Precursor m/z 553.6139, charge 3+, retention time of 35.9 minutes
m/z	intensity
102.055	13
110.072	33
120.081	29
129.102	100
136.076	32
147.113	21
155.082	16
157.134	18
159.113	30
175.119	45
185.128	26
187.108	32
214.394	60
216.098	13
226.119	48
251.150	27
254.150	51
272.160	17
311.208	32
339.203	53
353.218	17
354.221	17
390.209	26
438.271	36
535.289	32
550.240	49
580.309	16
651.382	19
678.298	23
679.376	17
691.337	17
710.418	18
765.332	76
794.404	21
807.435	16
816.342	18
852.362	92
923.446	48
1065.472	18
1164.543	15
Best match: GVPGAIVNVSSQC(cam)SQR
Conf.: 98%
PTMs: carbamidomethylation on C13
Monoisotopic mass: 1657.8206 Da
Share of listed intensity explained: 49%
Cleavages seen: 9 of 15
Stretches of unproven order: G1-P3, G4-I6, N8-V9, S14-Q15
Labelled peaks:
129.10: a2
175.12: y1
226.12: internal-PGA
254.15: b3
339.20: internal-PGAI
390.21: y3
438.27: internal-PGAIV
550.24: y4
678.30: y5
765.33: y6
852.36: y7
1065.47: y9
1164.54: y10

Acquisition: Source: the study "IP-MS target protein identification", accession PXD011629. The sample: material: SDS-PAGE gel band of immunoprecipitate; treatment: immunoprecipitation with monoclonal antibody; extract: antibody pull-down, in-gel digest. The digestion used trypsin. Fragmentation | HCD.